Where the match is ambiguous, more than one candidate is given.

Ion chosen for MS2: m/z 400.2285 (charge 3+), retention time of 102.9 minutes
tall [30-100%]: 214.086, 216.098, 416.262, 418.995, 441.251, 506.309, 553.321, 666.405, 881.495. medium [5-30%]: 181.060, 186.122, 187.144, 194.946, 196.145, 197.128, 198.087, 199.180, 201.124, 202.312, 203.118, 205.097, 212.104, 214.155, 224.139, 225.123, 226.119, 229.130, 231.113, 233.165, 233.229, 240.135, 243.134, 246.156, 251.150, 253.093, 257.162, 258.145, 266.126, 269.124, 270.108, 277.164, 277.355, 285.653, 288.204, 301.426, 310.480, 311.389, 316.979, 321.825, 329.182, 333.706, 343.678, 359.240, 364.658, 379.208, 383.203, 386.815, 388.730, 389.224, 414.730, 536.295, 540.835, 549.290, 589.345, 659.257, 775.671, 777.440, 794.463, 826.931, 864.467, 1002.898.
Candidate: FGISQLHQLR
Posterior probability: 99%
Alternatives: -
Mass error: +1.5 ppm; Explained intensity: 42%; Bonds covered: 7 of 9; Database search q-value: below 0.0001; Protein: ATP-dependent DNA helicase RecG (recG, Q8KC51); Protein positions: 576-585
Explained peaks:
b2	205.097
int. GIS-18	240.135
int. GIS	258.145
y4^2+	277.164
y2	288.204
int. ISQ	329.182
y5^2+	333.706
int. QLH	379.208
b7-18^2+	383.203
y6-17^2+	389.224
y3	416.262
y7^2+	441.251
y4-17	536.295
y4	553.321
y5	666.405
y6-17	777.440
y6	794.463
y7-17	864.467
y7	881.495

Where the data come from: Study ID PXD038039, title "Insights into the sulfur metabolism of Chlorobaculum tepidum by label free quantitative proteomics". Organism(s): Chlorobaculum tepidum TLS. Sample details: material: whole cell lysate; time: 40 hours post incubation. Proteolysis: trypsin. The data were collected using HCD fragmentation.